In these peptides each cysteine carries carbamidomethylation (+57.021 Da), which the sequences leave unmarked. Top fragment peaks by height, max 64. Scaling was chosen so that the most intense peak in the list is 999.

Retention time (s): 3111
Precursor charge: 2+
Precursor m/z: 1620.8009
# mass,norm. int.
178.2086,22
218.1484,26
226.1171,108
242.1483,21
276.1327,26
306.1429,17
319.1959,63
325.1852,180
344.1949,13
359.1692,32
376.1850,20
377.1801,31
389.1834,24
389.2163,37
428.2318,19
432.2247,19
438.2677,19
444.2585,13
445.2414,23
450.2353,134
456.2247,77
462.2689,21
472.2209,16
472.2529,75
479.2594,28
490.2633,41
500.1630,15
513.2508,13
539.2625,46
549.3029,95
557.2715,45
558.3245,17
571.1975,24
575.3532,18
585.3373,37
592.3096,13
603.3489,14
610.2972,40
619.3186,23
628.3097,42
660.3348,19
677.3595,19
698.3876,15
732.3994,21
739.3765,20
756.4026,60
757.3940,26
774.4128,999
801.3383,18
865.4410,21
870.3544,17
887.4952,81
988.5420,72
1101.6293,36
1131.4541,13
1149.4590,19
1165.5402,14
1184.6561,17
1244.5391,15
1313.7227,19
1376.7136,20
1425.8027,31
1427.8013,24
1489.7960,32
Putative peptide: LTFGALFDGQEGSDEAILQM(+15.99)LTIPQVMTAK (0.90)
Mods: oxidation on M20
Elemental formula: C143H230N34O47S2
Calculated monoisotopic mass: 3239.6094 Da
Precursor error: -6.8 ppm
Explained intensity: 83%
Cleavages seen: 14 of 29
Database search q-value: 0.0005
Protein: CBS domain containing protein (Fjoh_1068, A5FL09)
Position in protein: 59-88
Residues whose order the peaks leave open: L1-A5, F7-D8, G9-I17, Q19-M20, A29-K30
Fragment ions:
218.15,y2
319.20,y3
450.24,y4
549.30,y5
677.36,y6
774.41,y7
887.50,y8
988.54,y9
1101.63,y10
1376.71,y12
1489.80,y13
490.26,b5
603.35,b6
865.44,b8
432.22,y4-H2O
660.33,y6-NH3
756.40,y7-H2O
1184.66,y11-CH4SO
1425.80,y13-CH4SO
344.19,b3-H2O
472.25,b5-H2O
585.34,b6-H2O
732.40,b7-H2O
462.27,a5
575.35,a6
226.12,internal PQ
242.15,internal LQ
276.13,internal FGA
306.14,internal TFG
325.19,internal PQV
376.19,internal LFD
377.18,internal TFGA
389.18,internal LQM(+15.99)
389.22,internal FGAL
438.27,internal IPQV
456.22,internal PQVM
557.27,internal PQVMT
628.31,internal PQVMTA

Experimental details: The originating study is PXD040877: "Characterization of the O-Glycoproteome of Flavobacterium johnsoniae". The analysed material came from Flavobacterium johnsoniae UW101. The sample: strain: UW101; material: soluble fraction; extract: SDS-PAGE gel bands, trypsin digest. The protease used was trypsin. Acquired on Orbitrap Fusion Lumos.